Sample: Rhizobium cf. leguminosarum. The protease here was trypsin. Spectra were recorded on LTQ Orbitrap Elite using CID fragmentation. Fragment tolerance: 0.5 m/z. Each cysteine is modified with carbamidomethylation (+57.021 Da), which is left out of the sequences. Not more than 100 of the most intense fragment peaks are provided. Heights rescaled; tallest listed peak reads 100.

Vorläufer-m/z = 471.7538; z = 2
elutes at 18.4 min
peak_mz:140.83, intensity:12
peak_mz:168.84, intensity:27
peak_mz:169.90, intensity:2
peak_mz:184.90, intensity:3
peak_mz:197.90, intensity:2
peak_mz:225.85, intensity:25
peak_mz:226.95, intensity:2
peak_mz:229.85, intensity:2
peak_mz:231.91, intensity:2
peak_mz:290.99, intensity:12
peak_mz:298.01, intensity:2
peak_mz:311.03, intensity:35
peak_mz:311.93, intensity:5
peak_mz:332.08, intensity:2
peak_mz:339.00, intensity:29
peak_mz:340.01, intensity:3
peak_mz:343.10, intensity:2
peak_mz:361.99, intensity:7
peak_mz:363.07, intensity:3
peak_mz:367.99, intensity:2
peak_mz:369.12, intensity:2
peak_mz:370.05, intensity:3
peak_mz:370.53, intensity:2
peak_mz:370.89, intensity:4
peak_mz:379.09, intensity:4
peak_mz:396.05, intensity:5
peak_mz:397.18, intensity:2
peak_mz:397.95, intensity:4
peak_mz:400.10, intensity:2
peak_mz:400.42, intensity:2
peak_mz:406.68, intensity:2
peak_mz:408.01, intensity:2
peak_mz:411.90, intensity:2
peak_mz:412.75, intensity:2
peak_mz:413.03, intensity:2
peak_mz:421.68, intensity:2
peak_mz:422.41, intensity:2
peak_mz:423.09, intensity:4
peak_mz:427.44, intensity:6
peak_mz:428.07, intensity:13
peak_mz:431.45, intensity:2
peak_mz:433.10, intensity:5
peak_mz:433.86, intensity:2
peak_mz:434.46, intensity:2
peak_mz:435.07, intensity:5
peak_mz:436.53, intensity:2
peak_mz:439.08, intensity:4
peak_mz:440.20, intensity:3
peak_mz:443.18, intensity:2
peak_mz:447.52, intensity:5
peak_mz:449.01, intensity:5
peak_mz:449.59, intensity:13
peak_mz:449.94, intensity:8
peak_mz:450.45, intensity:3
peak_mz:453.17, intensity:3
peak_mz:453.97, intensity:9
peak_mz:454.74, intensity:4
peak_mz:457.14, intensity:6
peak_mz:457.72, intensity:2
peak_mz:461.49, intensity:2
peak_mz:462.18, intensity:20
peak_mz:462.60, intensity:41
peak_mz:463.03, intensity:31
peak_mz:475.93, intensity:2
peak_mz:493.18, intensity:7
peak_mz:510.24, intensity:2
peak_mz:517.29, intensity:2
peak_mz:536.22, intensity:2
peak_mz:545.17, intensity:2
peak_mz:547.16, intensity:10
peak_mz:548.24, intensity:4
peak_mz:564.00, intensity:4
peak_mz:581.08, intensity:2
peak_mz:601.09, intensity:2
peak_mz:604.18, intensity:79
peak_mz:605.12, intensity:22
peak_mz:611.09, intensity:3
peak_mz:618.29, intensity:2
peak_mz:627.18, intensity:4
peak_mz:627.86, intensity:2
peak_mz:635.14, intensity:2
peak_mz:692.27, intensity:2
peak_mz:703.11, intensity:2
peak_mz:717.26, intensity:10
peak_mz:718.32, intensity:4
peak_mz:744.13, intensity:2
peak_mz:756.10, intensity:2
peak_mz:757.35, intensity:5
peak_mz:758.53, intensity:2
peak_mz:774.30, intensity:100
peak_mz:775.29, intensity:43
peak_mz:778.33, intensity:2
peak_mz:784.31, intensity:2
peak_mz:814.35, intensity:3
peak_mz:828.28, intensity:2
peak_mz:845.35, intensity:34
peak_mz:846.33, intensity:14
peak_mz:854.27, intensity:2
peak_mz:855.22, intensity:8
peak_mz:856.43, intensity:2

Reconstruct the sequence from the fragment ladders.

Precursor record: m/z 471.7538 | charge 2+ | neutral mass 941.493 Da.

y-ion series, C-terminus onward, starting at 19.018 (water plus a proton):
y 290.99: +271.97 = residues left unassigned
y 361.99: +71.00 = A
y 433.10: +71.11 = A
y 547.16: +114.06 = N
y 604.18: +57.02 = G
y 717.26: +113.08 = L/I
y 774.30: +57.04 = G
y 845.35: +71.05 = A
Mass difference, last y ion to MH+: 97.15 = P

b ions: N-terminus first, starting mass one proton (1.007):
b2 168.84: +167.83 = a gap that could be A + P
b3 225.85: +57.01 = G
b4 339.00: +113.15 = L/I
b5 396.05: +57.05 = G
b6 510.24: +114.19 = N
b7 581.08: +70.84 = A

Partial sequence: PAGLGNAA[271.97]. I and L are not distinguished.

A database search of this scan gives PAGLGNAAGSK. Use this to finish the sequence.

GSK accounts for the 271.97 gap (calc. 272.148).
Its calculated mass is 941.493 Da, and the precursor gives 941.493.

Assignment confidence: secure
Peaks accounted for: a2 at 140.83 | b2 at 168.84 | a3 at 197.90 | b3 at 225.85 | y3 at 290.99 | a4 at 311.03 | b4 at 339.00 | y4 at 361.99 | b5 at 396.05 | b5 iso1 at 397.18 | y5 at 433.10 | parent-H2O++ at 462.60 | b6-NH3 at 493.18 | b6 at 510.24 | y6 at 547.16 | y6 iso1 at 548.24 | b7 at 581.08 | y7 at 604.18 | y7 iso1 at 605.12 | y8 at 717.26 | y8 iso1 at 718.32 | y9 at 774.30 | y9 iso1 at 775.29 | y10 at 845.35 | y10 iso1 at 846.33